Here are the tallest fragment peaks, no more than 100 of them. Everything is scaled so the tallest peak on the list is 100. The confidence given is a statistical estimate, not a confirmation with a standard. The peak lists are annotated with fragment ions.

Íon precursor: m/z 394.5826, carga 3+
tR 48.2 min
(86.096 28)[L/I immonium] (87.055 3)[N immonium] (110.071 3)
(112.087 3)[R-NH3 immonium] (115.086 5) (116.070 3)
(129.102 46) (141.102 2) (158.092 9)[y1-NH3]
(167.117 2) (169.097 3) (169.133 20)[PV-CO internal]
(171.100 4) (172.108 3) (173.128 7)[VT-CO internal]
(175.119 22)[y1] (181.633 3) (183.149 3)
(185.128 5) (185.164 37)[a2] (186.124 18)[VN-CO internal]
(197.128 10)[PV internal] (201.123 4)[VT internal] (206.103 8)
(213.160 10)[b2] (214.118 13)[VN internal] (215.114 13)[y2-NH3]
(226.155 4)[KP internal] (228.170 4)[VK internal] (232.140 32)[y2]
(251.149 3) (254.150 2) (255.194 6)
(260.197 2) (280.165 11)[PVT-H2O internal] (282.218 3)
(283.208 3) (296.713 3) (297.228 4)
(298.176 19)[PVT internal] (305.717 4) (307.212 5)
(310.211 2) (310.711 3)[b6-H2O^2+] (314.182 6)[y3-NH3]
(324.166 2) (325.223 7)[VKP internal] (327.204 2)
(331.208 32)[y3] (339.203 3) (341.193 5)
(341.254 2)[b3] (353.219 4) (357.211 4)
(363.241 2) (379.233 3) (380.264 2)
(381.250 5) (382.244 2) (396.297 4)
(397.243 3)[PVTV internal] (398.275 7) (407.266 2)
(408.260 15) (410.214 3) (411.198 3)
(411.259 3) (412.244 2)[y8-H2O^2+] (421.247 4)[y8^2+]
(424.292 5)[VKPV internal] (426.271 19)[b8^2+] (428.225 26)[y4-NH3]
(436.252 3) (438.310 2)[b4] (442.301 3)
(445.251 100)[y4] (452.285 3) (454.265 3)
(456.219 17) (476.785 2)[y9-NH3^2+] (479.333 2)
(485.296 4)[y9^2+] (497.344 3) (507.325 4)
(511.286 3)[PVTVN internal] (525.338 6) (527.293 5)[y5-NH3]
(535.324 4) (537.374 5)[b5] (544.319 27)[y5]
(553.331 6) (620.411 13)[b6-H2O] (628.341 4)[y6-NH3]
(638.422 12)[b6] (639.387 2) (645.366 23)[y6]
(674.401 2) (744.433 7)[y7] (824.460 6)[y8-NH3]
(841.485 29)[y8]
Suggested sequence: LVKPVTVNVGR
Certainty: confident
Formula: C53H96N16O14
Precursor error: -2.7 ppm
Bonds covered: 9 of 10
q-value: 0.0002

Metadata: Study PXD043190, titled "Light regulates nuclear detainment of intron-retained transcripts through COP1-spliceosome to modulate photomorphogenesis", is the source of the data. Organism: Arabidopsis thaliana. Enzymatic digestion was performed using trypsin. Peptides were fragmented with HCD and the spectra were recorded on Orbitrap Fusion.